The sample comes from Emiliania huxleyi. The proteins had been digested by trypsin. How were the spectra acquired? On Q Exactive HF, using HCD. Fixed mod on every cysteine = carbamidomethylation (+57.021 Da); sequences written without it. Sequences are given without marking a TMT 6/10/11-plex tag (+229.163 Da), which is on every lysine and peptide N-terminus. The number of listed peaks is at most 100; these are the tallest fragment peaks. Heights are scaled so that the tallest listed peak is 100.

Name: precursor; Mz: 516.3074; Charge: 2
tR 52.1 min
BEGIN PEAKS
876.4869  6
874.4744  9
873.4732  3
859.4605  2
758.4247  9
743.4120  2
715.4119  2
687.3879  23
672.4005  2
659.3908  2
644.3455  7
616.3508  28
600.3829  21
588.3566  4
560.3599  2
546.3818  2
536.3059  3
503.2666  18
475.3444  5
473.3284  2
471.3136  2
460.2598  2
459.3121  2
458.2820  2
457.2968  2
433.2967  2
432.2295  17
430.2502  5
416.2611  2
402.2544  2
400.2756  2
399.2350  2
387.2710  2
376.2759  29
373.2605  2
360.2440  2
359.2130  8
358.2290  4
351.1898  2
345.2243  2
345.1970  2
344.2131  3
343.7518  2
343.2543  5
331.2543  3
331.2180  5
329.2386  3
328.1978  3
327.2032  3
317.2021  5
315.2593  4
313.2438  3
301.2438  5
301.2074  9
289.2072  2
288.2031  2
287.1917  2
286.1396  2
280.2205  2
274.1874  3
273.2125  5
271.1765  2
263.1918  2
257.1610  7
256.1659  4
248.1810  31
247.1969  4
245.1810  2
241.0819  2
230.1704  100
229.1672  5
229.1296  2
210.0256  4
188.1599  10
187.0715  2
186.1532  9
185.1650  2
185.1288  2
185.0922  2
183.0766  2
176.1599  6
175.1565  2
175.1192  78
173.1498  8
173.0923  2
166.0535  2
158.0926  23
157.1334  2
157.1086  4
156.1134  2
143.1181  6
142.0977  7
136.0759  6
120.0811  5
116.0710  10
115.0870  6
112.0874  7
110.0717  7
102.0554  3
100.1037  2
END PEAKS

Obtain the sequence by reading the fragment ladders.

Since the precursor at m/z 516.3074 has charge 2+, its neutral mass is 1030.600 Da.

y series from the C-terminal end, starting value H2O + H+ (19.018):
y1 175.1192: +156.1014 = R
y2 274.1874: +99.0682 = V
y3 345.2243: +71.0369 = A
y4 416.2611: +71.0368 = A
y6 600.3829: +184.1218 = maybe A + L/I; order not shown
y7 715.4119: +115.0290 = D
Difference between MH+ and the last y ion: 316.20 = S with the terminal +229.16

b ladder from the N-terminus, baseline proton = 1.007:
b1 317.2021: +316.1948 = S with the terminal +229.16
b2 432.2295: +115.0274 = D
b3 503.2666: +71.0371 = A
b4 616.3508: +113.0842 = L/I
b5 687.3879: +71.0371 = A
b6 758.4247: +71.0368 = A
Spacing between the final b ion and MH+ minus water: 255.17 = maybe R + V; order not shown

Spectrum assigned to SDALAAVR (calc. 1030.597 Da). Note that the steps do not separate L from I.

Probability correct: 0.99
Fragment ions:
  230.17 intact tag
  175.12 y1
  616.35 b4
  687.39 b5
  158.09 y1-17
  600.38 y6
  503.27 b3
  432.23 b2
  758.42 b6
  257.16 y2-17
  112.09 imm. R-17
  317.20 b1
  588.36 a4
  256.17 int. ALA
  157.11 y1-18
  328.20 y3-17
  274.19 y2
  327.20 int. ALAA
  416.26 y4
  289.21 a1
  715.41 y7
  659.39 a5
  345.22 y3
  399.24 y4-17